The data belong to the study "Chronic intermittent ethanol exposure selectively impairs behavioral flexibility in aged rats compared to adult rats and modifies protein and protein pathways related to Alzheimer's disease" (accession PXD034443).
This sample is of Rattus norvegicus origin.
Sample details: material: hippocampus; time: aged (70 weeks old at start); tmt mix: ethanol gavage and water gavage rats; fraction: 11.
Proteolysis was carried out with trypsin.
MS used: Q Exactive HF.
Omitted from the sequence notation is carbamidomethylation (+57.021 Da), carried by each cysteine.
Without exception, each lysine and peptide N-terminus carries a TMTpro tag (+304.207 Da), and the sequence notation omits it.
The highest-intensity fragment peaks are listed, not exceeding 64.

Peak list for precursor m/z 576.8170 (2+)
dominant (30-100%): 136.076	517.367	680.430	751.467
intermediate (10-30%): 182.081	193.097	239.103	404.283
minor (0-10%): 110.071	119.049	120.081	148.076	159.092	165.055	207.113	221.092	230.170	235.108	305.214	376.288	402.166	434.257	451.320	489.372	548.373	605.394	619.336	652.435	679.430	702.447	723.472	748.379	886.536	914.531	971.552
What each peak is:
y1: 182.081
y2: 239.103
y3: 402.166
b1: 404.283
b2: 517.367
b3: 680.430
b4: 751.467
b5: 914.531
b6: 971.552
y2-H2O: 221.092
a1: 376.288
a2: 489.372
a3: 652.435
a4: 723.472
a5: 886.536
int YA-CO: 207.113
int YA: 235.108
imm(Y): 136.076
whole tag: 305.214
Putative peptide: VLYAYGY
Match probability: 99%
Modified residues: only the fixed ones | Theoretical neutral mass: 1151.6188 Da | Error: +0.6 ppm | Bonds covered: 6 of 6 | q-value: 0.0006 | Specificity: one end was not made by the enzyme | Stretches of unproven order: none